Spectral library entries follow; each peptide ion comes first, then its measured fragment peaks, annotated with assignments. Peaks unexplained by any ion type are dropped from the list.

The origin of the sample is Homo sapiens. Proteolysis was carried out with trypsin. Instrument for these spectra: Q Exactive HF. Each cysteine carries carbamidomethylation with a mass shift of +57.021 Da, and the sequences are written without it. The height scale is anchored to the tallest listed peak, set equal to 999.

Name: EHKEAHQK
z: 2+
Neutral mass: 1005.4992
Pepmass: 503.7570
|mz|relative abundance|label|
|---|---|---|
|110.071|433|immonium H|
|129.102|999|y1-H2O|
|130.087|118|y1-NH3|
|147.113|145|y1|
|249.098|891|b2-H2O|
|258.144|178|y2-NH3|
|267.108|452|b2|
|275.170|150|y2|
|338.144|160|EAH internal|
|412.233|183|y3|
|439.237|369|y7²⁺|
|466.246|153|y4-NH3|
|494.754|121|precursor-H2O²⁺|
|506.232|137|b4-H2O|
|577.270|110|b5-H2O|
|612.307|207|y5|
|740.408|437|y6|
END
Est. probability: 99%

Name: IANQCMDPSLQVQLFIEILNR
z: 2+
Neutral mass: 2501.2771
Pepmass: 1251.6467
|mz|relative abundance|label|
|---|---|---|
|120.081|51|immonium F|
|175.119|300|y1|
|185.129|67|b2|
|243.109|337|NQ internal|
|289.162|241|y2|
|299.171|115|b3|
|314.145|62|ANQ internal|
|402.247|421|y3|
|403.140|83|NQC internal|
|407.106|105|CMD internal|
|426.235|105|PSLQ internal|
|427.231|196|b4|
|515.330|373|y4|
|525.306|66|PSLQV internal|
|535.164|114|QCMD internal|
|570.242|75|b5-NH3|
|626.355|54|y5-H2O|
|644.374|473|y5|
|757.454|296|y6|
|833.323|211|b7|
|904.518|433|y7|
|1017.609|103|y8|
|1145.652|287|y9|
|1244.734|230|y10|
|1372.785|298|y11|
|1485.896|90|y12|
|1669.957|999|y14|
|1784.967|237|y15|
END
Est. probability: 99%

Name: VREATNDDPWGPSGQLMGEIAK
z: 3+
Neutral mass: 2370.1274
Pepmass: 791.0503
|mz|relative abundance|label|
|---|---|---|
|101.071|46|immonium Q|
|120.081|174|b2-NH3²⁺|
|127.087|77|GP-CO internal|
|129.102|175|y1-H2O|
|130.086|31|y1-NH3|
|147.113|143|y1|
|155.082|31|GP internal|
|157.097|65|PS-CO internal|
|159.092|227|immonium W|
|185.092|60|PS internal|
|218.149|116|y2|
|256.144|125|PW-CO internal|
|284.139|79|PW internal|
|331.234|70|y3|
|370.174|54|PSGQ internal|
|517.296|162|y5|
|565.799|179|y11²⁺|
|594.309|45|y12²⁺|
|612.273|37|b11-H2O²⁺|
|621.278|210|b11²⁺|
|648.332|158|y6|
|761.419|166|y7|
|786.370|188|b7|
|883.387|80|b8-H2O|
|901.402|999|b8|
|946.499|205|y9|
|1033.543|236|y10|
|1130.589|354|y11|
|1156.539|150|a10|
|1184.516|143|b10|
|1187.609|316|y12|
|1241.535|188|b11|
END
Est. probability: 99%